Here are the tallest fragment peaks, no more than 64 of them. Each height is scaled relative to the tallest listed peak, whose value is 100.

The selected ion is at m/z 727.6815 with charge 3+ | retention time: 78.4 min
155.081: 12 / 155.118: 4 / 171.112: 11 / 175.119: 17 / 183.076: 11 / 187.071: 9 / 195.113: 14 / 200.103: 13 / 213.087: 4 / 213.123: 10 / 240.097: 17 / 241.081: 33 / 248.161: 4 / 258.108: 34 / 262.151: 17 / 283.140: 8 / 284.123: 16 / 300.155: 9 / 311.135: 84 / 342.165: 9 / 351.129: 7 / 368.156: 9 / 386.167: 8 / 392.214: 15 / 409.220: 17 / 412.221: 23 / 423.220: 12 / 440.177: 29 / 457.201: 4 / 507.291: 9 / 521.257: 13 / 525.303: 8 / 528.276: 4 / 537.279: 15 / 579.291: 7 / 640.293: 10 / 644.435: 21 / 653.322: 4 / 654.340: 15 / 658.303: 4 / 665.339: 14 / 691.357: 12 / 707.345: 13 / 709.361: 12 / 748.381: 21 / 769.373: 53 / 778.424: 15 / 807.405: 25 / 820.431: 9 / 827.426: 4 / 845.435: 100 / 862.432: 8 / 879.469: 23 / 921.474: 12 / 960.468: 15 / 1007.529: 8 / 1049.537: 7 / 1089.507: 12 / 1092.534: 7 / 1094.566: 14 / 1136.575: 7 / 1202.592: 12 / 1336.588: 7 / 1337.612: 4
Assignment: [-17.0265]-QAQEQPGEKLEDPGGLEGSTK
ID confidence: 0.99
Modified residues: cyclisation to pyroglutamate on the N-terminus | Precursor error: -0.3 ppm | Explained intensity: 58% | Bond coverage: 13 of 20 | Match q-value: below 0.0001 | Protein: Protein phosphatase 1 regulatory subunit 12B (Ppp1r12b, Q8BG95) | Protein positions: 668-688 | Organism: Mus musculus | Observed mass: 2180.023 Da | Order not fixed by the main ion series: Q1-A2, P6-K9, G15-L16, G18-S19, T20-K21
Assignments: 155.08 = a2, 171.11 = internal-GL, 183.08 = b2, 187.07 = internal-GE, 200.10 = internal-AQ, 213.09 = internal-DP, 240.10 = internal-QE-H2O, 248.16 = y2, 258.11 = internal-QE, 283.14 = a3, 284.12 = internal-PGE, 300.16 = internal-GLE, 311.14 = b3, 368.16 = internal-QEQ-H2O, 386.17 = internal-QEQ, 392.21 = y4, 412.22 = internal-PGEK, 423.22 = y9²⁺, 440.18 = b4, 457.20 = internal-AQEQ, 521.26 = y5, 525.30 = internal-PGEKL, 691.36 = y7, 748.38 = y8, 807.41 = y16²⁺, 827.43 = y9-H2O, 845.44 = y9, 862.43 = y17-H2O²⁺, 960.47 = y10, 1089.51 = y11, 1092.53 = b10, 1202.59 = y12, 1336.59 = b12

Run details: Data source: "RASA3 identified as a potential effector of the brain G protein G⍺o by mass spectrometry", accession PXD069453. Species of origin: Mus musculus. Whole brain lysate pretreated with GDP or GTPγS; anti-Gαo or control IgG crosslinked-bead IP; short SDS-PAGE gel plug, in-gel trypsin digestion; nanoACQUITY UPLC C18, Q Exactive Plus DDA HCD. Experimental condition: material: whole brain lysate immunoprecipitate; treatment: anti-Gαo IP, GDP; dose: 100 µM nucleotide; extract: gel plug in-gel tryptic digest. Protease: trypsin. Measurements were performed with Q Exactive Plus as the instrument.